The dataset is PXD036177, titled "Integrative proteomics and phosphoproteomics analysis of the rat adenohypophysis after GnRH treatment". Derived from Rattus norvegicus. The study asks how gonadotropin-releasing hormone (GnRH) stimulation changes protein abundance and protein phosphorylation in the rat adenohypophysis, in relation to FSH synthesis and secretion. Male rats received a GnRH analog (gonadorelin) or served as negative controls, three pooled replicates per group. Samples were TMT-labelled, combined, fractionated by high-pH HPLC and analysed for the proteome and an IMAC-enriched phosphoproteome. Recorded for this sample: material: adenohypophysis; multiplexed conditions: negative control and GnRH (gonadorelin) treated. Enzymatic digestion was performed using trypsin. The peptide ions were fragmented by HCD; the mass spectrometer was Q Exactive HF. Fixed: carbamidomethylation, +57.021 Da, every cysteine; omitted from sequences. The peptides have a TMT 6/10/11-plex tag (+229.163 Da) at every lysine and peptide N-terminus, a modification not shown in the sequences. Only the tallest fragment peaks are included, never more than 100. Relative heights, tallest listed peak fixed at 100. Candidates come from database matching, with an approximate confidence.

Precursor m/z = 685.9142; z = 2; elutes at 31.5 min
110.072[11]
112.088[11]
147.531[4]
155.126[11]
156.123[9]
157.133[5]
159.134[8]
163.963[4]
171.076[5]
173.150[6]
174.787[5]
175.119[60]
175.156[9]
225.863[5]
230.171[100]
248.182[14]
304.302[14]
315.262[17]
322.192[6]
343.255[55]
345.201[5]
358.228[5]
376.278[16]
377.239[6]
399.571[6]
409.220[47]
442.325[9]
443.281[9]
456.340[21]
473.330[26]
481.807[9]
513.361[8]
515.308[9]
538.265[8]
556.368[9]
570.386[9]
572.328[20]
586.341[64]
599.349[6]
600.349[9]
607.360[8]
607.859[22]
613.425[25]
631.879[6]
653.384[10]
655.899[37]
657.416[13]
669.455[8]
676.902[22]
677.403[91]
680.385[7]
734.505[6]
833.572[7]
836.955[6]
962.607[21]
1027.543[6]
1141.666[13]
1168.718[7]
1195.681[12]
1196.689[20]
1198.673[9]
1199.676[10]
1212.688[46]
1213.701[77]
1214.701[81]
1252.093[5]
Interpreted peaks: 230.171 = whole tag; 677.403 = precursor-NH3++; 175.119 = y(1); 409.220 = y(3); 676.902 = precursor-H2O++; 962.607 = b(4); 1196.689 = b(6); 112.088 = immonium R-NH3; 481.807 = b(4)++; 538.265 = y(4); 1168.718 = a(6); 833.572 = b(3); 322.192 = y(2); 734.505 = b(2); 377.239 = b(1)
Leading candidate: FKVESFR (0.98)
Formula: C59[13C]8H105N13[15N]2O15
Cleavages seen: 6 of 6
Protein: Phosphatidylethanolamine-binding protein 1 (Pebp1, P31044)
Precursor neutral mass: 1369.814 Da